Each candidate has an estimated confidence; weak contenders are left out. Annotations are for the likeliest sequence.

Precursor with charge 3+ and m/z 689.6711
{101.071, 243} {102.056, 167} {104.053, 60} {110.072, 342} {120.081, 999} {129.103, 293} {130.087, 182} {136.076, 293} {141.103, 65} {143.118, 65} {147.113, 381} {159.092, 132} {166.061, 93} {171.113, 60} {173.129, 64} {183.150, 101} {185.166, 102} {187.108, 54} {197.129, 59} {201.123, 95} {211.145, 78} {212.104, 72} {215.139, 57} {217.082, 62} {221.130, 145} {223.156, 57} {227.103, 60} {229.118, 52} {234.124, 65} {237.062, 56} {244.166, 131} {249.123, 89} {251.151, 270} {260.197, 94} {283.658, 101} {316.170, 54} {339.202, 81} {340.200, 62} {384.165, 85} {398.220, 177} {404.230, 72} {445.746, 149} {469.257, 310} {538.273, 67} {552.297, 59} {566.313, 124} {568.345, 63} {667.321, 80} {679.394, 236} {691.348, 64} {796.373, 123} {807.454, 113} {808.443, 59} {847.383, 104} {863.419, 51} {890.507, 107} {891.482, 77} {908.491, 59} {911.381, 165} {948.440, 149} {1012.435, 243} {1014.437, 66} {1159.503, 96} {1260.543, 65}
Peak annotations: 147.113 = y(1)+ +K | 260.197 = y(2)+ +I | 538.273 = y(4)+ +M(ox)M | 667.321 = y(5)+ +E | 911.381 = y(7)+ +DE | 1012.435 = y(8)+ +T | 1159.503 = y(9)+ +F | 1260.543 = y(10)+ +T | 251.151 = b(2)+ +IH | 398.220 = b(3)+ +F | 469.257 = b(4)+ +A | 566.313 = b(5)+ +P | 283.658 = b(5)++ | 679.394 = b(6)+ +L | 340.200 = b(6)++ | 807.454 = b(7)+ +Q | 404.230 = b(7)++ | 129.103 = y(1)-H2O+ | 130.087 = y(1)-NH3+ | 847.383 = y(7)-CH4SO+ | 948.440 = y(8)-CH4SO+ | 891.482 = b(8)-NH3+ | 445.746 = b(8)-H2O++ | 223.156 = a(2)+ | 183.150 = int(PL-CO) | 211.145 = int(PL) | 217.082 = int(TD) | 221.130 = int(TF-CO) | 249.123 = int(TF) | 339.202 = int(PLQ) | 101.071 = immonium Q | 102.056 = immonium E | 104.053 = immonium M | 110.072 = immonium H | 120.081 = immonium F
Candidate: IHFAPLQTFTDEEM(ox)MIK
Probability correct: 65%
Alternative assignments: IHFAPLQTFTDEEMM(ox)IK (35%)
Positional isomers that this scan does not fully resolve.
Protein: Short/branched chain specific acyl-CoA dehydrogenase, mitochondrial (ACADSB, P45954)
Location: 49-65
Observed mass: 2065.991 Da

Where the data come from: The analysed material came from Homo sapiens. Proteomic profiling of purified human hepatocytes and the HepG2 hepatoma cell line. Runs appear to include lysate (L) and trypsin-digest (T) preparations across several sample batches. The sample: method: Q Exactive, LC-MS/MS. Ions fragmented via HCD.